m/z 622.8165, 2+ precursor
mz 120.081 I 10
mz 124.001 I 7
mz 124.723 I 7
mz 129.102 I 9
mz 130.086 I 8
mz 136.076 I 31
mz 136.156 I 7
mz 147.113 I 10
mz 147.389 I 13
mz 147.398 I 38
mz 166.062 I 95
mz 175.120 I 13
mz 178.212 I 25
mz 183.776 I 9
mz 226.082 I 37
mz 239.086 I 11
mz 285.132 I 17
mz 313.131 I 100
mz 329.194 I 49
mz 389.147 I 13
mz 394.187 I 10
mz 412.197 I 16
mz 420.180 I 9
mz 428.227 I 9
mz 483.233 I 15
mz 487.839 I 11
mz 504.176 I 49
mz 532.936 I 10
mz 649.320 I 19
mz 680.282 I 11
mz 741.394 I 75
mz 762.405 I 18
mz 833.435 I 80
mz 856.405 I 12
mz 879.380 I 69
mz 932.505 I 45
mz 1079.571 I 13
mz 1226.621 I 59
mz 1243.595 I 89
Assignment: (fo)-HFVALSTNAEK (high)
PTMs: formylation on the N-terminus
Theoretical neutral mass: 1243.6197 Da
Cleavages seen: 6 of 10
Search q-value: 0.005
Neutral mass: 1243.618 Da
Order not shown by the fragments: S6-E10
Labelled peaks:
Imm-F	120.081
y1-H2O	129.102
y1-NH3	130.086
y1	147.113
b1	166.062
a2	285.132
b2	313.131
b3-H2O	394.187
b3	412.197
b4	483.233
y6	649.320
y7	762.405
y8	833.435
y9	932.505
y10	1079.571

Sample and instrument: Organisms in this study: Spodoptera frugiperda and Trichoplusia ni. Protease for the digest: trypsin. The peak lists were processed by MaxQuant, which moves fragments of known charge to their 1+ m/z.